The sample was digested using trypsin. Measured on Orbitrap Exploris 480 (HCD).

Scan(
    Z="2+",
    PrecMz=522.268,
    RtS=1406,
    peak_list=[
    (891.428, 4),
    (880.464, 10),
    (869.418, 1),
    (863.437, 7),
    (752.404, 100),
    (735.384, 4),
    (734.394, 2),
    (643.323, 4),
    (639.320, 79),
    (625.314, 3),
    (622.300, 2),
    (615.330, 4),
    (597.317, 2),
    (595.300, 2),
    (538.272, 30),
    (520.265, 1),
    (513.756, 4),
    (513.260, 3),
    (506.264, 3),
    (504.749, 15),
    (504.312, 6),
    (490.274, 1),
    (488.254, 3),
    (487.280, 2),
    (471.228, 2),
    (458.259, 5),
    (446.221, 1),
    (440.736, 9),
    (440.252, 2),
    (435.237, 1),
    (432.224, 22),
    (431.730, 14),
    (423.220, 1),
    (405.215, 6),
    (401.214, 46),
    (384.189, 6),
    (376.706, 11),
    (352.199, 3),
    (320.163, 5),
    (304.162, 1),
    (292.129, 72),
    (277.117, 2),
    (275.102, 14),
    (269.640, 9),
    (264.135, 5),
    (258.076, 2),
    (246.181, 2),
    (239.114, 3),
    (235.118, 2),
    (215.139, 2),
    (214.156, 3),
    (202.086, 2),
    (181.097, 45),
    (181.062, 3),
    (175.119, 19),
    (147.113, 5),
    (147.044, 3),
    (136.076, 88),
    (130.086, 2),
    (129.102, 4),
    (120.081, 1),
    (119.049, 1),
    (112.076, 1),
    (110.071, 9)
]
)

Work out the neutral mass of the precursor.
Neutral mass = 2 × (m/z − 1.00728) = 1042.521 Da.

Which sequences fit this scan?
YQITHPER, probability 0.99

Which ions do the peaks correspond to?
110.071 -> imm H, 136.076 -> imm Y, 175.119 -> y1, 215.139 -> internal IT, 235.118 -> internal HP, 239.114 -> internal TH, 264.135 -> a2, 269.640 -> y4²⁺, 275.102 -> b2-NH3, 292.129 -> b2, 304.162 -> y2, 320.163 -> y5²⁺, 352.199 -> internal ITH, 376.706 -> y6²⁺, 384.189 -> y3-NH3, 401.214 -> y3, 405.215 -> b3, 431.730 -> y7-H2O²⁺, 432.224 -> y7-NH3²⁺, 440.736 -> y7²⁺, 488.254 -> b4-H2O, 506.264 -> b4, 513.260 -> precursor-H2O²⁺, 513.756 -> precursor-NH3²⁺, 520.265 -> y4-H2O, 538.272 -> y4, 622.300 -> y5-NH3, 625.314 -> b5-H2O, 639.320 -> y5, 643.323 -> b5, 734.394 -> y6-H2O, 735.384 -> y6-NH3, 752.404 -> y6, 863.437 -> y7-NH3, 869.418 -> b7, 880.464 -> y7

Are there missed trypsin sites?
It has none.

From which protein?
Mannose-1-phosphate guanylyltransferase regulatory subunit alpha (Gmppa, Q5XIC1), residues 265 to 272.

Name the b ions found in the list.
b2, b3, b4, b5 and b7.

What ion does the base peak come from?
For m/z 752.404, the assignment is y6: the last 6 residues (ITHPER), charge 1+.